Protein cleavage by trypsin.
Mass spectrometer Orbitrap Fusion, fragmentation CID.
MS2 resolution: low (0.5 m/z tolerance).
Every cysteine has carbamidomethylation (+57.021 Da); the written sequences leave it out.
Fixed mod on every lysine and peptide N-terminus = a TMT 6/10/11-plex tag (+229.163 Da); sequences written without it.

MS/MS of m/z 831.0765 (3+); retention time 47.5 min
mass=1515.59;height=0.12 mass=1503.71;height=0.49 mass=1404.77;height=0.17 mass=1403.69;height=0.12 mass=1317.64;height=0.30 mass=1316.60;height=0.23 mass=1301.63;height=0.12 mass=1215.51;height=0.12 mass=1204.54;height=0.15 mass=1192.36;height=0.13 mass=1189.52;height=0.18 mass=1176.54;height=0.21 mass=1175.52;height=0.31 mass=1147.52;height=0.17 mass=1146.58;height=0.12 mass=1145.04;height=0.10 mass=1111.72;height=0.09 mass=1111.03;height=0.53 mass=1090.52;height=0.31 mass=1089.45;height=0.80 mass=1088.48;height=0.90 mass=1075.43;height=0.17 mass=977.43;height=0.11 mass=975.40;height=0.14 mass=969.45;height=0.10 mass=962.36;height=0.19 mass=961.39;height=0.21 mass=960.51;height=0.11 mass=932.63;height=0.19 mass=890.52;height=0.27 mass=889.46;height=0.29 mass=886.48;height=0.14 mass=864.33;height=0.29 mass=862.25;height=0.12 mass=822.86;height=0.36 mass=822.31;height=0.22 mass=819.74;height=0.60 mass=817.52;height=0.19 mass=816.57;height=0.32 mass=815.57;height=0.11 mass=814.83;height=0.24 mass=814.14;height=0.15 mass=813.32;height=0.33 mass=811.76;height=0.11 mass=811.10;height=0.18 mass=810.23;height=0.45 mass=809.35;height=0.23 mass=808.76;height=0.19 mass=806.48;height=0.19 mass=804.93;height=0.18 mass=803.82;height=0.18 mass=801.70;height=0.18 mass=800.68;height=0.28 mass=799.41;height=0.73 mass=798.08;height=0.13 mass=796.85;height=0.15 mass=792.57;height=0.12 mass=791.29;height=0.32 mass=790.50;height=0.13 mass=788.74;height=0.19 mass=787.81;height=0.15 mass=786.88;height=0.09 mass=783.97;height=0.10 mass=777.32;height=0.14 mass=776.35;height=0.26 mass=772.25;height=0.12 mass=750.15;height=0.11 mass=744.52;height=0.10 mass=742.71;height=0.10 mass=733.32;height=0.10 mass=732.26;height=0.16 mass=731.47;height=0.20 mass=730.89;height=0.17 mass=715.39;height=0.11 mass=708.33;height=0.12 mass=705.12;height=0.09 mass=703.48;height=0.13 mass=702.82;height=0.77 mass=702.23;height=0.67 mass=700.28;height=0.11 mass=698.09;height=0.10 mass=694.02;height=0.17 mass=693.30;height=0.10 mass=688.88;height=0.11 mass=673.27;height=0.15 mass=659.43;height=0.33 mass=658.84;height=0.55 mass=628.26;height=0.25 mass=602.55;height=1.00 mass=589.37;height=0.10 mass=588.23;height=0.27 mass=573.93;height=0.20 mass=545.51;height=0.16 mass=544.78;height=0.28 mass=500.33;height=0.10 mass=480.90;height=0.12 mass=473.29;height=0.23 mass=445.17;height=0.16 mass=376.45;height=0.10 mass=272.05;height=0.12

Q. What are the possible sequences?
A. SMEQAIADAGLSPEAYQNNPR (high)

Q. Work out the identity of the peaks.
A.
602.55: b10^2
1088.48: y9
702.82: b12^2
658.84: b11^2
791.29: y6
1175.52: y10
889.46: b6
588.23: y10^2
776.35: b5
628.26: y5
1316.60: b11
1176.54: y10+i
932.63: b16^2
1075.43: b8
673.27: y12^2
777.32: b5+i
272.05: y2
1146.58: b9
1403.69: b12
862.25: y7
960.51: b7
815.57: b14^2
500.33: y4

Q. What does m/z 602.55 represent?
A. Ion b10^2 is the peak at m/z 602.55: the first 10 residues (SMEQAIADAG), charge 2+.

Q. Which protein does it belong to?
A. 3-oxoacyl-[acyl-carrier-protein] synthase 1 (fabB, P0A953), residues 78 to 98.